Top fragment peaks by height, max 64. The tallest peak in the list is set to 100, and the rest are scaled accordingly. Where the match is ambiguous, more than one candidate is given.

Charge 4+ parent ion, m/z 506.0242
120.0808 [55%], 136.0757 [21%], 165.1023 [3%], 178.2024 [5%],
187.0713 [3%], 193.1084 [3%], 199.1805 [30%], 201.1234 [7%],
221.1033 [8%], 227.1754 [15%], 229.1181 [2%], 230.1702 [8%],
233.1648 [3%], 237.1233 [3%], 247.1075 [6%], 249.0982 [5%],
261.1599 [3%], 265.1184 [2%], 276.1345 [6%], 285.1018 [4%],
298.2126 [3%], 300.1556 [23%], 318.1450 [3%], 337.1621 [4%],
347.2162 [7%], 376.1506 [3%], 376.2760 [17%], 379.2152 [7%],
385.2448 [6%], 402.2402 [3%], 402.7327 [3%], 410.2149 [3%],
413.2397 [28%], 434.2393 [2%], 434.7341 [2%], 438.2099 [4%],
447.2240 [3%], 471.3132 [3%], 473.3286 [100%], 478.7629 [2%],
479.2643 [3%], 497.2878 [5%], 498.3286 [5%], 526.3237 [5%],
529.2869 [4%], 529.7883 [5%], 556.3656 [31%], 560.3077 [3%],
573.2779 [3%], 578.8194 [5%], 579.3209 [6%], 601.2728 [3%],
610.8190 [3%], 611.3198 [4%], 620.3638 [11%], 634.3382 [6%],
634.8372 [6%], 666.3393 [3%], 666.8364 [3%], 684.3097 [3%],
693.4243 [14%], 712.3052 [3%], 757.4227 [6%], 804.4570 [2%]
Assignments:
imm. F 120.0808
imm. Y 136.0757
AD internal 187.0713
a2 199.1805
DI-CO internal 201.1234
b2 227.1754
DI internal 229.1181
tag ion 230.1702
IF-CO internal 233.1648
YT-CO internal 237.1233
YT-H2O internal 247.1075
IF internal 261.1599
YT internal 265.1184
FQ internal 276.1345
HM(+15.99) internal 285.1018
b3 298.2126
IAD internal 300.1556
AQH internal 337.1621
y4-CH4SO²⁺ 347.2162
y1 376.2760
y4²⁺ 379.2152
a4 385.2448
b4 413.2397
y5-NH3²⁺ 434.7341
TAQH internal 438.2099
ADIF internal 447.2240
y2 473.3286
y6²⁺ 478.7629
y6²⁺ 13C 479.2643
y7-CH4SO²⁺ 497.2878
a5 498.3286
b5 526.3237
y7²⁺ 529.2869
y7²⁺ 13C 529.7883
y3-CH4SO 556.3656
y8-CH4SO²⁺ 578.8194
y8-CH4SO²⁺ 13C 579.3209
y8²⁺ 610.8190
y8²⁺ 13C 611.3198
y3 620.3638
y9-NH3²⁺ 666.3393
y9-NH3²⁺ 13C 666.8364
y4-CH4SO 693.4243
y4 757.4227
Leading candidate: IIADIFQYTAQHM(+15.99)PK(+229.16), probability 99%
Formula: C90[13C]4H146N21[15N]O25S
Calculated monoisotopic mass: 2020.0655 Da
Mass error: +1.1 ppm
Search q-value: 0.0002
Protein: Methylmalonyl-CoA mutase, mitochondrial (Mmut, P16332)
Protein positions: 239-253
Taxon: Mus musculus
Residues the ladder does not order: F6-Q7, A10-Q11

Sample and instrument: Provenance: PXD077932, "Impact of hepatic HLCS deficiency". The material is from Mus musculus. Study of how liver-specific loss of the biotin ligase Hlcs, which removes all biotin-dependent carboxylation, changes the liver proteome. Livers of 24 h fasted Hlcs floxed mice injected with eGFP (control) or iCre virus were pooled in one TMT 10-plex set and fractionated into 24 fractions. Sample conditions: run type: fraction series; material: liver; genotype: Hlcs floxed; time: 24 h fasted; tmt mix: eGFP-injected control and iCre-injected Hlcs liver knockout; fraction: 10. Proteins were cut into peptides with trypsin. These are HCD spectra acquired on Orbitrap Fusion Lumos.